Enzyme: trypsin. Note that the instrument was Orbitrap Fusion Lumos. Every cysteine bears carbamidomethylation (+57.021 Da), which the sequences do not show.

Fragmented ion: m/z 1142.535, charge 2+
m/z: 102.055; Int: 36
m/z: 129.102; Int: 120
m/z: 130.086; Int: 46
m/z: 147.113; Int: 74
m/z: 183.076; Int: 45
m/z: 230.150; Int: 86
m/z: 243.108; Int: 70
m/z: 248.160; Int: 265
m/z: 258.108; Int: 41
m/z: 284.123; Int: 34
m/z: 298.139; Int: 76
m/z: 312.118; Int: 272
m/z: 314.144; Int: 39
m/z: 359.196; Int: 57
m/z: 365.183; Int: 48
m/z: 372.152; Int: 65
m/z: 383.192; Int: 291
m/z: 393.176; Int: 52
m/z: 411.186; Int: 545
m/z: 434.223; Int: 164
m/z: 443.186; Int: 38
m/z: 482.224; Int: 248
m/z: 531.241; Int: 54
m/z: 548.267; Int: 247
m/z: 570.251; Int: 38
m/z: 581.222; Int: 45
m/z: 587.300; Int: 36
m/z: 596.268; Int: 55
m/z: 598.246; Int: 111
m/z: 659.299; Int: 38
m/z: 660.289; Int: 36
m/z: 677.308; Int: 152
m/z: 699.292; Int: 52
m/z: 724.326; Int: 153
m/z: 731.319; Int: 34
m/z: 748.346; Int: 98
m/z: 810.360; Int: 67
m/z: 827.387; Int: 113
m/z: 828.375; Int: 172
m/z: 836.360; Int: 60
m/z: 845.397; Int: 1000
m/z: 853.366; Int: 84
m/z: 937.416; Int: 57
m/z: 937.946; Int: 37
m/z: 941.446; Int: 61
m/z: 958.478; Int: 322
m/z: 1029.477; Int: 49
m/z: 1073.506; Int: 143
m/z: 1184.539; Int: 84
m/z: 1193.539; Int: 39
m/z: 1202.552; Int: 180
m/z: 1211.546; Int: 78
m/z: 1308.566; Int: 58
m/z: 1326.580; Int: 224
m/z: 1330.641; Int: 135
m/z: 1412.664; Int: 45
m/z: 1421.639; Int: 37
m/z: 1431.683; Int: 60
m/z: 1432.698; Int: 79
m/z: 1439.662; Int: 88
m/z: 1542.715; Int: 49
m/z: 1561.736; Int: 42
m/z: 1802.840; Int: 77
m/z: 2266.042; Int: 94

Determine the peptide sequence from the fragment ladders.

The 2+ precursor at m/z 1142.535 corresponds to a neutral mass of 2283.055 Da.

y ions in order from the C-terminus, measured from water plus a proton (19.018):
y1 147.113: +128.095 = K
y2 248.160: +101.047 = T
y(n) 434.223: +186.063 = possibly W, or A + D, or E + G
y(n) 548.267: +114.044 = N
y(n) 677.308: +129.041 = E
y(n) 748.346: +71.038 = A
y(n) 845.397: +97.051 = P
y(n) 958.478: +113.081 = L/I
y(n) 1073.506: +115.028 = D
y(n) 1202.552: +129.046 = E
y(n) 1330.641: +128.089 = K
y(n) 1431.683: +101.042 = T
y(n) 1802.840: +371.157 = an unresolved gap
Step from the last y ion to MH+: 481.22 = an unresolved gap

b series (read from the N-terminus; start 1.007, a proton):
b(n) 183.076: +182.069 = an unresolved gap
b(n) 312.118: +129.042 = E
b(n) 411.186: +99.068 = V
b(n) 482.224: +71.038 = A
b(n) 596.268: +114.044 = N
b(n) 724.326: +128.058 = Q
b(n) 853.366: +129.040 = E
b(n) 1211.546: +358.180 = an unresolved gap
b(n) 1326.580: +115.034 = D
b(n) 1439.662: +113.082 = L/I

These steps get as far as (182.069 Da)EVANQETKEDLPAEN(186.063 Da)TK, leaving the gaps open. Each L may be isoleucine.

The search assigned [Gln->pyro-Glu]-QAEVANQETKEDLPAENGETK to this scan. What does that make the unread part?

[Gln->pyro-Glu]-QA weighs 182.069, for the gap of 182.069.
GE weighs 186.064, for the gap of 186.063.
The whole peptide comes to 2283.050 Da, against 2283.055 measured.

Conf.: high, 99%
Identified fragments: immonium E (102.055), y(1)-H2O (129.102), y(1)-NH3 (130.086), y(1) (147.113), b(2) (183.076), y(2)-H2O (230.150), NQ internal (243.108), y(2) (248.160), QE internal (258.108), a(3) (284.123), PAE internal (298.139), b(3) (312.118), ANQ internal (314.144), y(3)-H2O (359.196), NQE internal (372.152), a(4) (383.192), b(4)-H2O (393.176), b(4) (411.186), y(4) (434.223), ANQE internal (443.186), b(5) (482.224), y(5)-NH3 (531.241), y(5) (548.267), b(6) (596.268), PAENGE internal (598.246), y(6)-H2O (659.299), y(6) (677.308), b(7) (724.326), y(7)-NH3 (731.319), y(7) (748.346), y(8)-H2O (827.387), y(8)-NH3 (828.375), y(8) (845.397), b(8) (853.366), y(9)-NH3 (941.446), y(9) (958.478), y(10) (1073.506), y(11)-H2O (1184.539), b(11)-H2O (1193.539), y(11) (1202.552), b(11) (1211.546), b(12)-H2O (1308.566), b(12) (1326.580), y(12) (1330.641), b(13)-H2O (1421.639), y(13) (1431.683), y(13) isotope (1432.698), b(13) (1439.662), y(14)-H2O (1542.715), y(16) (1802.840)